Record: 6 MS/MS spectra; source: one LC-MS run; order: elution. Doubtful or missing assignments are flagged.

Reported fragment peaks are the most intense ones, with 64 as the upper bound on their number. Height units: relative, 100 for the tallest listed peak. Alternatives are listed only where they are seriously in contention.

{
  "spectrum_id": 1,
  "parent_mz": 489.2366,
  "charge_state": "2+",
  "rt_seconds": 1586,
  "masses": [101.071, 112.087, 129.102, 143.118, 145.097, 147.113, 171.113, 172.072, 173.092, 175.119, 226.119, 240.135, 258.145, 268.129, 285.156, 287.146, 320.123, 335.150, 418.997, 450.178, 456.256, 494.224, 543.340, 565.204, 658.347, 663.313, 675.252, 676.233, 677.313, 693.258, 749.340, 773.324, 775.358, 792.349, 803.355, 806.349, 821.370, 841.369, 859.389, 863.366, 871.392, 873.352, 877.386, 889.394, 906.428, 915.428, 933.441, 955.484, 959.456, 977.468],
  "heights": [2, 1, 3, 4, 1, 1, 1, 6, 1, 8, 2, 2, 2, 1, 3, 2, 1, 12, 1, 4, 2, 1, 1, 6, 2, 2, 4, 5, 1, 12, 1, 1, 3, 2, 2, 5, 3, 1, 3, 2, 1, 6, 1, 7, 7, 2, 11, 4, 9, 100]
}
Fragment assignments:
175.119  y(1)
456.256  y(4)
658.347  y(6)
906.428  y(8)
320.123  b(3)
803.355  b(8)
792.349  y(7)-NH3
889.394  y(8)-NH3
775.358  a(8)
977.468  parent
112.087  imm(R-NH3)
Best hit: APETTPPSR and a sodium ion in place of a proton (+21.982 Da), position not fixed by the fragments
How sure: doubtful

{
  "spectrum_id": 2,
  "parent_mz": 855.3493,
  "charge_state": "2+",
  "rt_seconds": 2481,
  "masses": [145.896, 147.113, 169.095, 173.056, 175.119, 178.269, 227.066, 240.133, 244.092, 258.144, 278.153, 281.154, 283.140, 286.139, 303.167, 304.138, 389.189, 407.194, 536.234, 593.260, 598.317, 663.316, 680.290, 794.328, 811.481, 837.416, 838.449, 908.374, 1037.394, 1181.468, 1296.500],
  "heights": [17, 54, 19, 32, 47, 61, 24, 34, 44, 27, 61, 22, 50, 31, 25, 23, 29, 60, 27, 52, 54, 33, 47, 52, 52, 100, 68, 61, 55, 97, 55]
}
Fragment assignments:
147.113  y(1)
278.153  y(2)
407.194  y(3)
536.234  y(4)
593.260  y(5)
680.290  y(6)
794.328  y(7)
908.374  y(8)
1181.468  y(11)
1296.500  y(12)
173.056  b(2)
286.139  b(3)
389.189  y(3)-H2O
258.144  a(3)
244.092  int(QD)
Best hit: N[Deamidated]GLQDGSENNSGEEMK
How sure: fairly confident
PTMs: deamidation on N1
Chemical formula: C65H104N20O32S
Mass error: -0.3 ppm

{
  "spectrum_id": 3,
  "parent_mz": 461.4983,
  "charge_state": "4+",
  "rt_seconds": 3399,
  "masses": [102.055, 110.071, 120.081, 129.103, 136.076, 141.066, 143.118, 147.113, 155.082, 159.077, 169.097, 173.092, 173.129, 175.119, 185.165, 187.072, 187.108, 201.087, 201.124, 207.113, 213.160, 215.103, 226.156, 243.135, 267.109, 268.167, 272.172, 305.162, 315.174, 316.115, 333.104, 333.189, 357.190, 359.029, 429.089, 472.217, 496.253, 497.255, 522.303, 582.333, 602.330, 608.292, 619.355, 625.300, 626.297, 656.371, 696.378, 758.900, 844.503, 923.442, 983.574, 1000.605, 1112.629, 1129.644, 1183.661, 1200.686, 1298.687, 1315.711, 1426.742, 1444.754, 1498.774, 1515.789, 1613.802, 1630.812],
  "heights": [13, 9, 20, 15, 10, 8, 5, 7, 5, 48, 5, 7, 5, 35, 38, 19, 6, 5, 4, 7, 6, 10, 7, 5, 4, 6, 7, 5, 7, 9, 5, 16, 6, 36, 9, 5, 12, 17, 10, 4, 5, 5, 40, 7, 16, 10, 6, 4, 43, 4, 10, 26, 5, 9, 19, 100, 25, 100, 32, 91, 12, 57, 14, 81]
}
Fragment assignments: no ion series assigned
Best hit: unassigned

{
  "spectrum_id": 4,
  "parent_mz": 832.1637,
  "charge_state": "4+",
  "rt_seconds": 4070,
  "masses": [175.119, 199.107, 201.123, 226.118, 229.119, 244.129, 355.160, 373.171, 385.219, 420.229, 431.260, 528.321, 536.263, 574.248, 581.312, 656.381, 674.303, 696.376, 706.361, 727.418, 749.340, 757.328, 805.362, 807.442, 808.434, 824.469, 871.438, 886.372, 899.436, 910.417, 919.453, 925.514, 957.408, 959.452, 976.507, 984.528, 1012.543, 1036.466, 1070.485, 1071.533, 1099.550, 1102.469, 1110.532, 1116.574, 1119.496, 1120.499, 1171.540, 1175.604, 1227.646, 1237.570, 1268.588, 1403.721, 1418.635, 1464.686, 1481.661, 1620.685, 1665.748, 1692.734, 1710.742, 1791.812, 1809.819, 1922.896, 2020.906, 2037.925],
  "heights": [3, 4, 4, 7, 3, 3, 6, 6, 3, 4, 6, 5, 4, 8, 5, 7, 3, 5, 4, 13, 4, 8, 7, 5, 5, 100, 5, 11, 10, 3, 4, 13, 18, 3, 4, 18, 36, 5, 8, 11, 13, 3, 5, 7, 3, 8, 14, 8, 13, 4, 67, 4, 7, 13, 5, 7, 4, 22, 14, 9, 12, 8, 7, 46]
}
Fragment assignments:
528.321  y(4)
656.381  y(5)
727.418  y(6)
824.469  y(7)
925.514  y(8)
1012.543  y(9)
1175.604  y(10)
1403.721  y(12)
808.434  y(14)++
1099.550  y(19)++
244.129  b(2)
373.171  b(3)
574.248  b(5)
1481.661  b(13)
805.362  b(14)++
1710.742  b(15)
1809.819  b(16)
1922.896  b(17)
2037.925  b(18)
807.442  y(7)-NH3
226.118  b(2)-H2O
355.160  b(3)-H2O
1692.734  b(15)-H2O
1791.812  b(16)-H2O
2020.906  b(18)-NH3
199.107  int(TP)
201.123  int(SL)
229.119  int(LD)
581.312  int(PAQQR)
Best hit: DKESNPEQSLSHEQTVLDLYSTPAQQRPK
How sure: leaning

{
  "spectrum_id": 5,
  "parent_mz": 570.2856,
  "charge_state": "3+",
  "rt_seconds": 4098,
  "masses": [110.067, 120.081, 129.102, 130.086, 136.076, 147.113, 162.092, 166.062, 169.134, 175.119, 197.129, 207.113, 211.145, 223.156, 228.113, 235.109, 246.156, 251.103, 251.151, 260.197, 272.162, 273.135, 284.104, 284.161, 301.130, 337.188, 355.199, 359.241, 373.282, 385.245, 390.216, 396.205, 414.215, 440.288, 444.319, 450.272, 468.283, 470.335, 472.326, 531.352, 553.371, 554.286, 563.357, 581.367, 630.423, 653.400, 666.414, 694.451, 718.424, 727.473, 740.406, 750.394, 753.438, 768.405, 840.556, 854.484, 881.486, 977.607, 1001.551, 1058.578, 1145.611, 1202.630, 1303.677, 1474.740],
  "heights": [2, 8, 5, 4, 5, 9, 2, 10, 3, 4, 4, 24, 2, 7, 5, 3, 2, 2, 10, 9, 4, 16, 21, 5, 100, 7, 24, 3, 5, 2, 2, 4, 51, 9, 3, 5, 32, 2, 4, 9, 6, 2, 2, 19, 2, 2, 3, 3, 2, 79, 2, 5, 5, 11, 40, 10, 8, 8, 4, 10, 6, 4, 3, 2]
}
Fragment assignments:
175.119  y(1)
246.156  y(2)
359.241  y(3)
472.326  y(4)
753.438  y(6)
854.484  y(7)
1001.551  y(8)
1058.578  y(9)
1145.611  y(10)
1202.630  y(11)
1303.677  y(12)
1474.740  y(15)
235.109  b(2)
207.113  a(2)
120.081  imm(F)
Best hit: SFGGGTGSGFTSH[Carbamidomethyl]LLAR
How sure: tentative

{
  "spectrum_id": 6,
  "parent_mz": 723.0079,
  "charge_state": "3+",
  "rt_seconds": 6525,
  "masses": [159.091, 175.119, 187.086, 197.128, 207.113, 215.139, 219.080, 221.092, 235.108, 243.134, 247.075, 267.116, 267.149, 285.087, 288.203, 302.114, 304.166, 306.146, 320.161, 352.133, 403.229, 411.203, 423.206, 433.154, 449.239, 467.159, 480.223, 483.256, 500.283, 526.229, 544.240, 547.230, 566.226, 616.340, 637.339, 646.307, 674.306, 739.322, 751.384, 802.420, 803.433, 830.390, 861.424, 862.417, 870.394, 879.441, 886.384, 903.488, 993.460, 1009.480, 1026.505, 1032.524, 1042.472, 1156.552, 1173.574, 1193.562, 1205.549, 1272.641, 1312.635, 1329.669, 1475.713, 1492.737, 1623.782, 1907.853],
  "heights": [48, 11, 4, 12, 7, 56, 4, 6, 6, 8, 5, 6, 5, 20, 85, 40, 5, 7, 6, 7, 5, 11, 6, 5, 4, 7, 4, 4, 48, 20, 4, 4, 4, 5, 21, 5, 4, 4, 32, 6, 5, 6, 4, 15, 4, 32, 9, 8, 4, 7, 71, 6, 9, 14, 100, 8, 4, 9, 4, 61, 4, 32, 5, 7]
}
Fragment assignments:
175.119  y(1)
288.203  y(2)
403.229  y(3)
500.283  y(4)
637.339  y(5)
751.384  y(6)
879.441  y(7)
1026.505  y(8)
1173.574  y(9)
1272.641  y(10)
1329.669  y(11)
1492.737  y(12)
1623.782  y(13)
243.134  b(2)
544.240  b(4)
483.256  y(4)-NH3
861.424  y(7)-H2O
862.417  y(7)-NH3
1009.480  y(8)-NH3
1156.552  y(9)-NH3
1312.635  y(11)-NH3
1475.713  y(12)-NH3
1907.853  y(15)-NH3
411.203  b(3)-H2O
526.229  b(4)-H2O
215.139  a(2)
219.080  int(DM-CO)
221.092  int(YG)
247.075  int(DM)
302.114  int(WD)
304.166  int(GVF)
320.161  int(YGV)
352.133  int(MYG)
433.154  int(WDM)
467.159  int(DMYG)
159.091  imm(W)
Best hit: E[Methyl]VWDMYGVFFQNHPDLR
How sure: fairly confident
PTMs: methylation on E1
Chemical formula: C101H139N25O27S
Mass error: +1.2 ppm
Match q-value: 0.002

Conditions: Conditions of this sample: organism: Cuerna striata; material: spermatostyles (pooled from several males); extract: SDS-PAGE gel slice, in-gel tryptic digest; fraction: gel slice 3. Peptides were generated by digestion with trypsin. Data acquired on Orbitrap Fusion Lumos.